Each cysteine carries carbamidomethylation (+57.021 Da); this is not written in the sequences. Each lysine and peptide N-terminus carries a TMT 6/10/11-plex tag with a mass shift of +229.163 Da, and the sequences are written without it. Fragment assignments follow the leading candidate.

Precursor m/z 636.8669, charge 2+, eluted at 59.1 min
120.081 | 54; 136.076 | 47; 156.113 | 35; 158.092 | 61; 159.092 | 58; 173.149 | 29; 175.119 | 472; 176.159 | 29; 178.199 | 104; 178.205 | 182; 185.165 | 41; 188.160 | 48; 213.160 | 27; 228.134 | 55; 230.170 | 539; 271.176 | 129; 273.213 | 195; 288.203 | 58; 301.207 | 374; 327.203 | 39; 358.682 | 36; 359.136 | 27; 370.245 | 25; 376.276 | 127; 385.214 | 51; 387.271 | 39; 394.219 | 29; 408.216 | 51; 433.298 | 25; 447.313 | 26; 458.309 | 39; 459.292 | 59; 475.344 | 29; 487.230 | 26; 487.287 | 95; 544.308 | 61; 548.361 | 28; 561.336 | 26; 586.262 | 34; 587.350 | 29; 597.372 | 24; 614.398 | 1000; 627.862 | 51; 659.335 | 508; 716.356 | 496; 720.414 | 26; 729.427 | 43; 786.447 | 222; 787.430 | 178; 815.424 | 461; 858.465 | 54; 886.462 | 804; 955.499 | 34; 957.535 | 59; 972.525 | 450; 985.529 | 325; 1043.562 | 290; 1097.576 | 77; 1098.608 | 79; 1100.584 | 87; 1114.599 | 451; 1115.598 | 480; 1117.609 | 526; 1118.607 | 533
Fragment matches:
y1 175.119
y2 288.203
y3 387.271
y4 458.309
y6 614.398
y7 729.427
y8 786.447
y9 972.525
b1 301.207
b2 487.287
b3 544.308
b4 659.335
b5 716.356
b6 815.424
b7 886.462
b8 985.529
b9 1098.608
y1-17 158.092
y2-17 271.176
y3-17 370.245
y6-17 597.372
y8-17^2 385.214
y9-17 955.499
a1 273.213
a2 459.292
a6 787.430
a7 858.465
a8 957.535
precursor-18^2 627.862
int(VL-28) 185.165
int(VL) 213.160
int(GVA) 228.134
int(GVAV) 327.203
int(WGD) 359.136
imm(W) 159.092
intact tag 230.170
Assignment: AWGDGVAVLR
Conf.: near certain
PTMs: only the fixed ones; Chemical formula: C55[13C]4H94N15[15N]O15; Matched intensity: 68%; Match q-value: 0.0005; Protein: Carnitine O-palmitoyltransferase 2, mitochondrial (Cpt2, P52825); Neutral mass: 1271.719 Da

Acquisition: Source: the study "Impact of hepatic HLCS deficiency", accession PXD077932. Origin (species): Mus musculus. The sample: run type: fraction series; material: liver; genotype: Hlcs floxed; time: 24 h fasted; tmt mix: eGFP-injected control and iCre-injected Hlcs liver knockout; fraction: 5. The digestion used trypsin. Instrument: Orbitrap Fusion Lumos, HCD.